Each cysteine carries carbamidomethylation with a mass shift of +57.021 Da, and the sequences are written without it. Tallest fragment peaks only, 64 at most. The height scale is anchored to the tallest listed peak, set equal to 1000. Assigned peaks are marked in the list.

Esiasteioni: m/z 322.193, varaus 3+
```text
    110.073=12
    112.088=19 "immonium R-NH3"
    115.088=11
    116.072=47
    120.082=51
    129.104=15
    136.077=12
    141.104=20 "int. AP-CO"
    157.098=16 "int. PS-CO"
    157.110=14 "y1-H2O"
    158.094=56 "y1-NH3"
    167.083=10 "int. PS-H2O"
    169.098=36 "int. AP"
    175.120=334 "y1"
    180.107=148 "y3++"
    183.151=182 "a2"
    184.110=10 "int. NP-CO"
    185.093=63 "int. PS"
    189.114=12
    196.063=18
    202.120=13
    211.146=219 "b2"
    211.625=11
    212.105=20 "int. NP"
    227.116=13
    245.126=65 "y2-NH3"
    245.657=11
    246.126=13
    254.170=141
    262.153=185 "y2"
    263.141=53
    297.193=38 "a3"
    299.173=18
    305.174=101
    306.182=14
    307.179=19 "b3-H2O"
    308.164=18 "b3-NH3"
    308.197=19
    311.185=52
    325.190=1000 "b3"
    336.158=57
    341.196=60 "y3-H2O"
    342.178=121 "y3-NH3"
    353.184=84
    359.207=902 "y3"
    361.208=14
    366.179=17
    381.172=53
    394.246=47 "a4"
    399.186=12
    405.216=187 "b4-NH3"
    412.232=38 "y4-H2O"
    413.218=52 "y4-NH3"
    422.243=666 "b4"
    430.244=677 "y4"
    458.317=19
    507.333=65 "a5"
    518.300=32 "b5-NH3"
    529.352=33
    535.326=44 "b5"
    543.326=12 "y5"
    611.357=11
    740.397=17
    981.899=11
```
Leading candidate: PLNPLAPSR
Conf.: confident, 99%
Chemical formula: C43H73N13O12
Share of listed intensity explained: 85%
Organism: Homo sapiens
Measured neutral mass: 963.557 Da

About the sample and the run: The biological material was derived from Homo sapiens. Protein digestion was performed with trypsin. Tandem mass spectra were obtained by HCD.